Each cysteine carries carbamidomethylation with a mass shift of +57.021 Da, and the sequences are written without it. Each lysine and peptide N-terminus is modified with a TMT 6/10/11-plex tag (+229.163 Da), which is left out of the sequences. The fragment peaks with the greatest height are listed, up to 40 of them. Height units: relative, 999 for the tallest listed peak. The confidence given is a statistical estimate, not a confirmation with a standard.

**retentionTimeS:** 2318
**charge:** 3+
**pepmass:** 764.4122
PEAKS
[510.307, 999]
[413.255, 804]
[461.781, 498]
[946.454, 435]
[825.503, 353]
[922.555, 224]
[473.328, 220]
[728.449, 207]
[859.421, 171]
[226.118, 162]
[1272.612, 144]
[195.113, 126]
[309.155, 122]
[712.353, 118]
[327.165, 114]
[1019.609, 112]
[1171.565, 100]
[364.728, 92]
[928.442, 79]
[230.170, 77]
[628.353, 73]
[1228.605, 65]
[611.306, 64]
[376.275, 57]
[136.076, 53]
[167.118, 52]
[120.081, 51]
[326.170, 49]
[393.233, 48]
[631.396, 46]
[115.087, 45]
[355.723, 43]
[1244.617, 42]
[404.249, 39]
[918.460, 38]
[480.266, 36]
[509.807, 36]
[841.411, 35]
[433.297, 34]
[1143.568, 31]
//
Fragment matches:
376.275: y1
473.328: y2
631.396: y4
728.449: y5
364.728: y5²⁺
825.503: y6
413.255: y6²⁺
922.555: y7
461.781: y7²⁺
1019.609: y8
510.307: y8²⁺
393.233: b1
480.266: b2
611.306: b3
712.353: b4
859.421: b5
946.454: b6
1171.565: b8
1272.612: b9
355.723: y5-H2O²⁺
404.249: y6-H2O²⁺
841.411: b5-H2O
928.442: b6-H2O
918.460: a6
1143.568: a8
1244.617: a9
167.118: internal PP-CO
195.113: internal PP
226.118: internal PQ
309.155: internal PQT-H2O
327.165: internal PQT
120.081: immonium F
136.076: immonium Y
230.170: tag ion
Top candidate: YSMTFSPQTPPPPGTPK
Confidence: almost certain, 99%
Molecular formula: C100[13C]8H165N21[15N]2O29S | Calculated mass: 2290.2073 Da | Error: +3.2 ppm | Share of listed intensity explained: 95% | Bonds covered: 14 of 16 | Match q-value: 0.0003 | Precursor neutral mass: 2290.215 Da

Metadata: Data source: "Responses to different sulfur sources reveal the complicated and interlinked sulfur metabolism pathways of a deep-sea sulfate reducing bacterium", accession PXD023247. The sample was taken from Oceanidesulfovibrio marinus. Recorded for this sample: run type: fraction series; strain: CS1; material: cells. The protein sample was treated with trypsin for digestion. Recorded with HCD fragmentation (instrument: Q Exactive Plus).